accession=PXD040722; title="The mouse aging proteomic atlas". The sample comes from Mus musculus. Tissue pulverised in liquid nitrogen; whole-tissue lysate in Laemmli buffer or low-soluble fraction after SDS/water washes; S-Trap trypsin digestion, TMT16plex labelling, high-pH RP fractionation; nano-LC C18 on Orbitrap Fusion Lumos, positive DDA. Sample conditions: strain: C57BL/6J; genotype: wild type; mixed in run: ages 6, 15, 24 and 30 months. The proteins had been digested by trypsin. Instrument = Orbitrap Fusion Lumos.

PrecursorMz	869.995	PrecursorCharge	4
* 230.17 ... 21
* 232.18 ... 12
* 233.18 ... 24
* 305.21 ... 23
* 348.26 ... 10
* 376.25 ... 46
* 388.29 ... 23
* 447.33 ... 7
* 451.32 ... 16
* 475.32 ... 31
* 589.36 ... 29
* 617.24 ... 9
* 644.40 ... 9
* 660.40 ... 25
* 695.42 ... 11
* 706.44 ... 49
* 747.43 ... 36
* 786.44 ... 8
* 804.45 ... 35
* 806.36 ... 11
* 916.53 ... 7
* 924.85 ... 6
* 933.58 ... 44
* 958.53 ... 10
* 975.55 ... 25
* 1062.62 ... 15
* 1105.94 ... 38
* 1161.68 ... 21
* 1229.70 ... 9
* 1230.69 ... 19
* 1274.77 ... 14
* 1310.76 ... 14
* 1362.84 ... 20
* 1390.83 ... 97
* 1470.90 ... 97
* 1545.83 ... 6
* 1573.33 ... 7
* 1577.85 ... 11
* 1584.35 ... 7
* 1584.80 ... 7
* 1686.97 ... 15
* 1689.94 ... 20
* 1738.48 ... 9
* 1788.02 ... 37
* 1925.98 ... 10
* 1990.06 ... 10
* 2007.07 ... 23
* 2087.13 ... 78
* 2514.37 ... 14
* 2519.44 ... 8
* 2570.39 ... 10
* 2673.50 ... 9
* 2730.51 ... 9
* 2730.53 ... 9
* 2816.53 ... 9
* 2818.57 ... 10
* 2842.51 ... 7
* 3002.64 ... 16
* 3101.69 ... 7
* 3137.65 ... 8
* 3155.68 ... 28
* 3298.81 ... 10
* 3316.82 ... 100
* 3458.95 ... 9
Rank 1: (tmtpro)-AVNASGPGK(tmtpro)PSDTSEPVLVEARPGTK(tmtpro) - almost certain, 99%
PTMs: a TMTpro tag on the N-terminus, a TMTpro tag on K9 and a TMTpro tag on K26; Calculated mass: 3475.9456 Da; From protein: Myomesin 2 (Myom2, Q14BI5); Taxon: Mus musculus
Peak identities: 1390.83 [b9]; 1470.90 [y11]; 2087.13 [y17]; 706.44 [y4]; 376.25 [b1]; 933.58 [y6]; 1788.02 [y14]; 747.43 [b5]; 804.45 [b6]; 475.32 [b2]; 589.36 [b3]; 660.40 [b4]; 305.21 [whole tag]; 2007.07 [b15]; 1161.68 [y8]; 1362.84 [a9]; 1689.94 [b12]; 451.32 [y1]; 3002.64 [y24]; 1062.62 [y7]; 1686.97 [y13]; 1274.77 [y9]; 348.26 [a1]; 1990.06 [y16]; 958.53 [b8]; 2730.53 [y21]; 617.24 [int. PSDTSE]; 644.40 [int. GPGK(tmtpro)]; 2673.50 [y20]; 786.44 [b6-18]; 2519.44 [y18]; 447.33 [a2]; 3101.69 [y25]